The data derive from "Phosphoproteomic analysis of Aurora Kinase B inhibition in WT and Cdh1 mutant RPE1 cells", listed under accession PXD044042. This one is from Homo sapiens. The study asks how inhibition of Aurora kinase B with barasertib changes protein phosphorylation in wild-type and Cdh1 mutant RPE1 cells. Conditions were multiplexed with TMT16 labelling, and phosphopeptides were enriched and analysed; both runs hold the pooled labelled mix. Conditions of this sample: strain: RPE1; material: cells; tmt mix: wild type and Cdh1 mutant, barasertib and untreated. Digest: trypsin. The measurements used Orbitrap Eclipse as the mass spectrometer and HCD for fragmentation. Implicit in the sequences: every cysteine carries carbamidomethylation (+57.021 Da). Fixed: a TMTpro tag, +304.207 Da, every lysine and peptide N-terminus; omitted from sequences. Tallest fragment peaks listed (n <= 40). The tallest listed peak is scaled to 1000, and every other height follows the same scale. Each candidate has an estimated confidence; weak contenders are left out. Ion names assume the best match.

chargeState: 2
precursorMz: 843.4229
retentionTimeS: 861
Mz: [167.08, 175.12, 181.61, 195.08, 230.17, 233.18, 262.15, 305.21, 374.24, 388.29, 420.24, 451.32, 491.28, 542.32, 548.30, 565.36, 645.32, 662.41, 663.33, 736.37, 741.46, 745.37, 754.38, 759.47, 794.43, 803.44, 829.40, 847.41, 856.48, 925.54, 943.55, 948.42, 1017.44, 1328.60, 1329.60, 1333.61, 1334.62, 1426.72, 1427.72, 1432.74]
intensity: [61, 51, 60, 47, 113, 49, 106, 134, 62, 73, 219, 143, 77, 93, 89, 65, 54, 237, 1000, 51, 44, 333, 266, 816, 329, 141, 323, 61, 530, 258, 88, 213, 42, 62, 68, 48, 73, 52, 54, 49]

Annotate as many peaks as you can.
451.32 → y1
565.36 → y2
662.41 → y3
759.47 → y4
420.24 → b1
491.28 → b2
548.30 → b3
663.33 → b4
741.46 → y4-H2O
925.54 → y6-H3PO4
645.32 → b4-H2O
829.40 → b6-H3PO4
794.43 → precursor-H3PO4 2+
305.21 → cleaved tag

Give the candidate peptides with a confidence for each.
DAGDPS[Phospho]PPNK (confident)

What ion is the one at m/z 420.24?
That peak, m/z 420.24, is b1: the first residue (D), charge 1+.

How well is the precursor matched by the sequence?
Referenced to the computed m/z of 843.4232, the error is -0.4 ppm.